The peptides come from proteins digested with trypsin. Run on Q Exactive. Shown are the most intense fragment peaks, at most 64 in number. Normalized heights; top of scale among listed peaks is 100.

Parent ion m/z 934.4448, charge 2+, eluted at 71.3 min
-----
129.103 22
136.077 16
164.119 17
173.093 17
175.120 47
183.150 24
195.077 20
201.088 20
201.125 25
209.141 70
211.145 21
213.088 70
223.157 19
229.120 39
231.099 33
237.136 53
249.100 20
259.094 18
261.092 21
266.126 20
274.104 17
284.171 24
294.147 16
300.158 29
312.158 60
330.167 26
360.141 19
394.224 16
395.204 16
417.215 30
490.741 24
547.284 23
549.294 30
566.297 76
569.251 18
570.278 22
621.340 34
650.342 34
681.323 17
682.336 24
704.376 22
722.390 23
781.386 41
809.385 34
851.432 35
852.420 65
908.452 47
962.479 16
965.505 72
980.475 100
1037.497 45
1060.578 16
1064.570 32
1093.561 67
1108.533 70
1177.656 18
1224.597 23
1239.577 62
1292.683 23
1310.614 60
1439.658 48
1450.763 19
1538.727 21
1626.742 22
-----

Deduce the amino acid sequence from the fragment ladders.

Precursor record: m/z 934.4448 | charge 2+ | neutral mass 1866.875 Da.

y ladder from the C-terminus, baseline water + proton = 19.018:
y1 175.120: +156.102 = R
y ion 566.297: +391.177 = an unresolved gap
y ion 681.323: +115.026 = D
y ion 809.385: +128.062 = Q
y ion 908.452: +99.067 = V
y ion 1037.497: +129.045 = E
y ion 1108.533: +71.036 = A
y ion 1239.577: +131.044 = M
y ion 1310.614: +71.037 = A
y ion 1439.658: +129.044 = E
y ion 1538.727: +99.069 = V
How far from the last y ion to MH+? 329.16 = an unresolved gap

The b series goes from the N-terminus, and its starting value is a proton (1.007):
b2 231.099: +230.092 = a gap consistent with E + T, or M + V
b3 330.167: +99.068 = V

Putting the steps together: [gap 230.092]VVEAMAEVQD[gap 391.177]R. This is not a full sequence.

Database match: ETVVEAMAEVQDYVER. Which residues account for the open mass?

Gap 230.092 -> ET (230.090)
Gap 391.177 -> YVE (391.174)
Peptide mass: 1866.867 Da (calculated).

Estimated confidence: 99%
Peaks accounted for:
136.08,Imm-Y
175.12,y1
213.09,b2-H2O
231.10,b2
300.16,VEA internal
312.16,b3-H2O
330.17,b3
566.30,y4
681.32,y5
809.39,y6
908.45,y7
1037.50,y8
1108.53,y9
1239.58,y10
1310.61,y11
1439.66,y12
1538.73,y13